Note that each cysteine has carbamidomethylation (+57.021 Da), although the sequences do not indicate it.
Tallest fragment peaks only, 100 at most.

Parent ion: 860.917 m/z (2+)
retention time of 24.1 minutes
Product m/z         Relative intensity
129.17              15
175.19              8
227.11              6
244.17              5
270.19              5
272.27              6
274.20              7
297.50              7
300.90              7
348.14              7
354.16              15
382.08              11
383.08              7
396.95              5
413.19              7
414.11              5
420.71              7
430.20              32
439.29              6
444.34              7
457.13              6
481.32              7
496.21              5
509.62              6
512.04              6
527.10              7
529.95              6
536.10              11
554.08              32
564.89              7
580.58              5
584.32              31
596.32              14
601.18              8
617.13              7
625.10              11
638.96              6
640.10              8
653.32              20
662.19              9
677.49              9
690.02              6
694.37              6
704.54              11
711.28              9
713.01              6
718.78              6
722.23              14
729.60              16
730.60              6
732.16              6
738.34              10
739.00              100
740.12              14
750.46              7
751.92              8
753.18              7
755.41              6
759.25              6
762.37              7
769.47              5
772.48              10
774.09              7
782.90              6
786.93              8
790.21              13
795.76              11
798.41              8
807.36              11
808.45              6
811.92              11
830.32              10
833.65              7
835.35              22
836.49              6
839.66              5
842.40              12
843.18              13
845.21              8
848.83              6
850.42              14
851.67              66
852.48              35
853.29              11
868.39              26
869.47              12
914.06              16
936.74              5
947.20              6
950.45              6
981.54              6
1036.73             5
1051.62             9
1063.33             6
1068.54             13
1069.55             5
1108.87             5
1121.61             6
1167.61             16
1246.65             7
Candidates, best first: {"[Acetyl]-SDHGDVSLPPEDRVR": 0.99}
Modified residues: acetylation on the N-terminus | Elemental formula: C71H113N23O27 | Monoisotopic mass: 1719.8176 Da | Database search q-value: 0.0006 | Protein's organism: Sus scrofa | Observed mass: 1719.819 Da | Order not fixed by the main ion series: S1-D2, G4-D5, P10-D12
Explained peaks: 175.19: y1+, 227.11: b2-H2O+, 274.20: y2+, 354.16: a3+, 382.08: b3+, 413.19: y3-NH3+, 430.20: y3+, 536.10: b5-H2O+, 554.08: b5+, 584.32: y10++, 625.10: a6+, 653.32: b6+, 722.23: b7-H2O+, 739.00: y13++, 835.35: b8-H2O+, 836.49: b8-H2O+ isotope, 850.42: y7-H2O+, 851.67: p-H2O++, 868.39: y7+, 869.47: y7+ isotope, 950.45: b9+, 981.54: y8+, 1068.54: y9+, 1069.55: y9+ isotope, 1167.61: y10+

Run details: Organism(s): Sus scrofa domesticus. Conditions of this sample: strain: Duroc; material: seminal plasma extracellular vesicles; method: nano-LC C18, Orbitrap Fusion Lumos, positive mode, data-dependent acquisition. Digestion enzyme: trypsin. MS/MS fragmentation: HCD. Low-resolution MS/MS; allow 0.5 m/z on fragment masses.